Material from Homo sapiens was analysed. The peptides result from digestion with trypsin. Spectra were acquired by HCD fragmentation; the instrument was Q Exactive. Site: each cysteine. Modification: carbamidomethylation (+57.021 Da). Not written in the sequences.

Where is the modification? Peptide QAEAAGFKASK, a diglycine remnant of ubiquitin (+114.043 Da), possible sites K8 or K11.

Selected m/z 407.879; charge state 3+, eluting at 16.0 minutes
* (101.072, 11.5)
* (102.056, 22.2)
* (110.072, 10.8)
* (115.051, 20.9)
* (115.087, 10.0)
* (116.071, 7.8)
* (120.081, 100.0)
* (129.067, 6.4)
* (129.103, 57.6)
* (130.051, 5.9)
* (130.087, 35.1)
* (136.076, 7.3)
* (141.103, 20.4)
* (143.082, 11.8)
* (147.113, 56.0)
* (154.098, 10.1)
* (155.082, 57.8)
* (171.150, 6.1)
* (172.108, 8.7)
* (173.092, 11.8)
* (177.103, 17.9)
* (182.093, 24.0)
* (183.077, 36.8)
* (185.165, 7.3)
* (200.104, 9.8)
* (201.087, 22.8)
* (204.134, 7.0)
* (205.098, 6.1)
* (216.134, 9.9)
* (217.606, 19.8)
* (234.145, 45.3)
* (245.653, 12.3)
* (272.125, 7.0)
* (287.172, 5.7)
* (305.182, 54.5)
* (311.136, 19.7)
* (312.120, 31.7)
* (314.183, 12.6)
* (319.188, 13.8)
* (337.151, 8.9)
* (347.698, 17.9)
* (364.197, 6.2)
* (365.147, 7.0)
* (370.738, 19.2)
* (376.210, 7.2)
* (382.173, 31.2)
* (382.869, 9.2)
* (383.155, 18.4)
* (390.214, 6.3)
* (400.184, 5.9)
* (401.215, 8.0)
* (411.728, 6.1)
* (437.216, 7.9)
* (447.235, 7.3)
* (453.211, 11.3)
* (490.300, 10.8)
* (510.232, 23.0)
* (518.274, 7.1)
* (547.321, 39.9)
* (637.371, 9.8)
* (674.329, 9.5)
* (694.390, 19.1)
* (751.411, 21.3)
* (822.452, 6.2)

The modification is placed on K8, which gives QAEAAGFK[+114.0429]ASK. The evidence from y1 at 147.113, y2 at 234.145 and y3 at 305.182 fits K8 and not K11.

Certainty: 99%
Peak assignments:
imm F 120.081
y1-H2O 129.103
y1 147.113
y3 305.182
y2 234.145
y4 547.321
b2-NH3 183.077
y1-NH3 130.087
b3-NH3 312.120
b4-H2O 382.173
b2-H2O 182.093
b6-H2O 510.232
AE internal 201.087
imm E 102.056
y6 751.411
b3-H2O 311.136
y5 694.390
b4-NH3 383.155
y5++ 347.698
GF-CO internal 177.103
K[+114.0429]A internal 314.183
AA internal 143.082
AE-CO internal 173.092
a1 101.072
b5-H2O 453.211
AA-CO internal 115.087
y2-H2O 216.134
b2 200.104
a2 172.108
K[+114.0429]AS internal 401.215
GFK[+114.0429] internal 447.235
y6++ 376.210
AGFK[+114.0429] internal 518.274
AEA internal 272.125
AG internal 129.067
FK[+114.0429] internal 390.214
y7 822.452
y7++ 411.728
GF internal 205.098
b4 400.184
y3-H2O 287.172